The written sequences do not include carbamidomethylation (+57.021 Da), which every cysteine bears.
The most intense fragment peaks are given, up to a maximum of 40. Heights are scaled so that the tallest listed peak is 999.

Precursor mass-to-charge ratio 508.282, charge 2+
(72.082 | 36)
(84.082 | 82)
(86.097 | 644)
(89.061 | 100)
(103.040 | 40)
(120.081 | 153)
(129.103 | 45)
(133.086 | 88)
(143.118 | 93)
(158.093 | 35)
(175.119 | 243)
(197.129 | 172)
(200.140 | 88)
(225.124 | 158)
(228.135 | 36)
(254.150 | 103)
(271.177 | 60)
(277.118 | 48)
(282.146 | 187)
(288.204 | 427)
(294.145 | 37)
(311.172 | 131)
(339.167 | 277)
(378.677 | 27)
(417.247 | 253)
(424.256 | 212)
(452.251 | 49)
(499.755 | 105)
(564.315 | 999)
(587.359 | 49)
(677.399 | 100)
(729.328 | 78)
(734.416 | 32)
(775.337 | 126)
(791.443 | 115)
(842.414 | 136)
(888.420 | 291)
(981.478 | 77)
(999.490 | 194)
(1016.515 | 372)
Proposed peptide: [-17.0265]-QLGGIFELR (confidence 99%)
PTMs: cyclisation to pyroglutamate on the N-terminus
Elemental formula: C47H74N12O13
Explained intensity: 68%
Bonds covered: 7 of 8
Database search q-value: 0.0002
Neutral mass: 1014.549 Da
What each peak is: Imm-L/I 86.10 | Imm-F 120.08 | y1-NH3 158.09 | y1 175.12 | a2 197.13 | b2 225.12 | internal-LGG 228.14 | a3 254.15 | y2-NH3 271.18 | internal-FE 277.12 | b3 282.15 | y2 288.20 | a4 311.17 | b4 339.17 | y3 417.25 | a5 424.26 | b5 452.25 | y4 564.32 | y5 677.40 | y6 734.42 | y7 791.44

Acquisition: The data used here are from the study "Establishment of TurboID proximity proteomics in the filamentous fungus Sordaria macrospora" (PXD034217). Sample species: Sordaria macrospora. Proteins were cut into peptides with trypsin. Instrument = Q Exactive HF. Fragments with a clear isotope pattern were recalculated as singly charged ions.